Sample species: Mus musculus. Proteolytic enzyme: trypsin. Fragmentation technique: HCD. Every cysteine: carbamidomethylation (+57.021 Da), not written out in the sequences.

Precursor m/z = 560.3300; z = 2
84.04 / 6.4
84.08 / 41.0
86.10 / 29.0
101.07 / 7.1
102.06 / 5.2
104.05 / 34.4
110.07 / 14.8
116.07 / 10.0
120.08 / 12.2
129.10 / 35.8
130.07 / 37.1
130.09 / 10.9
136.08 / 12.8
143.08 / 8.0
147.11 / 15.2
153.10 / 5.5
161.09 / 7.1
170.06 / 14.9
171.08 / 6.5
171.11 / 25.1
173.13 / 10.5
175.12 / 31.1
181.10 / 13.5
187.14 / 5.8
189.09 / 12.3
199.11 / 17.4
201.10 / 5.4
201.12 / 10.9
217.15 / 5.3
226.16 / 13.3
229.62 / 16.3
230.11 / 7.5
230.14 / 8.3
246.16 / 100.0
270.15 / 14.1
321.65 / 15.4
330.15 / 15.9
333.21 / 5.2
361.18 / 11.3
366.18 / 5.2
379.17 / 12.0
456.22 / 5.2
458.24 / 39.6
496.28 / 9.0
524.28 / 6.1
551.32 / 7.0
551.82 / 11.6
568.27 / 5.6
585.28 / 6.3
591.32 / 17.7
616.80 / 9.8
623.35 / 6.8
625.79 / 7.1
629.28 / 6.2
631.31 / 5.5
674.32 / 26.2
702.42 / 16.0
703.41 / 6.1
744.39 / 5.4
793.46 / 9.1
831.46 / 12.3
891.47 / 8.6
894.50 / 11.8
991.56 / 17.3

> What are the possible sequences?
{"KPTGLVTFTR": "99%"}

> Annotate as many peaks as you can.
* 175.12 = y1 +R
* 524.28 = y4 +TFT
* 623.35 = y5 +V
* 793.46 = y7 +GL
* 894.50 = y8 +T
* 991.56 = y9 +P
* 496.28 = y9^2+
* 226.16 = b2 +KP
* 551.32 = p-H2O^2+
* 551.82 = p-NH3^2+
* 84.08 = imm K-NH3
* 86.10 = imm L/I
* 120.08 = imm F